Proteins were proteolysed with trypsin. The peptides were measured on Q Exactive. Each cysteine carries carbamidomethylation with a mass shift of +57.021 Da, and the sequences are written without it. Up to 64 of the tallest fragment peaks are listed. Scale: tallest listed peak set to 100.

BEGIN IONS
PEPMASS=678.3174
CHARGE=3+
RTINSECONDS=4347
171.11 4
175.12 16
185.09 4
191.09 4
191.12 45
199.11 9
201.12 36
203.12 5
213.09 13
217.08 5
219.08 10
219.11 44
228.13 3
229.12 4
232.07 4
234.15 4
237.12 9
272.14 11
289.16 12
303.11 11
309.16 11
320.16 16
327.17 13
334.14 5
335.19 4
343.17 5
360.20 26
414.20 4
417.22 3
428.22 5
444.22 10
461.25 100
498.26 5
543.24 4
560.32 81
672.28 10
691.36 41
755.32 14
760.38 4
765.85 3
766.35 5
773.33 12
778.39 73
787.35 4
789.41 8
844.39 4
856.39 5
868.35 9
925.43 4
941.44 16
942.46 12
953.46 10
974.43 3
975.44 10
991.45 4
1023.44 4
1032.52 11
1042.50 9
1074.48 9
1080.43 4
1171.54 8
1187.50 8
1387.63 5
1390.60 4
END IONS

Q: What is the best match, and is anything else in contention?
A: AFTPTQSEETYSMVTANR - 0.90

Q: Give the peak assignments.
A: 171.11 = int. TP-28; 175.12 = y1; 191.09 = int. SM-28; 191.12 = a2; 199.11 = int. TP; 201.12 = int. VT; 217.08 = int. SE; 219.08 = int. SM; 219.11 = b2; 272.14 = y2-17; 289.16 = y2; 309.16 = int. PTQ-18; 320.16 = b3; 327.17 = int. PTQ; 343.17 = y3-17; 360.20 = y3; 414.20 = int. PTQS; 417.22 = b4; 428.22 = int. TPTQ; 444.22 = y4-17; 461.25 = y4; 543.24 = int. PTQSE; 560.32 = y5; 672.28 = int. PTQSEE; 691.36 = y6; 760.38 = y7-18; 778.39 = y7; 844.39 = b8-18; 941.44 = y8; 991.45 = b9; 1042.50 = y9; 1074.48 = b10-18; 1171.54 = y10; 1387.63 = y12

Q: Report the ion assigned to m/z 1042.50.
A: Peak m/z 1042.50 -> y9: the last 9 residues (TYSMVTANR), charge 1+.

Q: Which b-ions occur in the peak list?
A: b2, b3, b4 and b9.

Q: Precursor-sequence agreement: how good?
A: Error +4.7 ppm vs. calculated m/z 678.3142.